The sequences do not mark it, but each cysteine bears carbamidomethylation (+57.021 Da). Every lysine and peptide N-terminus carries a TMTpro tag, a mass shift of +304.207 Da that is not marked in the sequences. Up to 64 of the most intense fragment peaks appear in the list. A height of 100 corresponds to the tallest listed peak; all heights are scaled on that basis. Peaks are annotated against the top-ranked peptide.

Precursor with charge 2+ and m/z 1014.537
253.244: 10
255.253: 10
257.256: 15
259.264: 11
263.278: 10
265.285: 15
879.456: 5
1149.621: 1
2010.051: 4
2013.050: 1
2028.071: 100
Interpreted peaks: b5 (879.46); y7 (1149.62); precursor (2028.07)
Assignment: VTCVDPNPNFEK (60%)
Measured neutral mass: 2027.059 Da

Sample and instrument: The sample analysed here came from Cricetulus griseus. Recorded for this sample: run type: fraction series; strain: CHO-K1 GS; material: cells; extract: tryptic peptides, high pH reversed-phase fraction; fraction: fraction 3. Enzymatic digestion was performed using trypsin. Run on timsTOF Pro.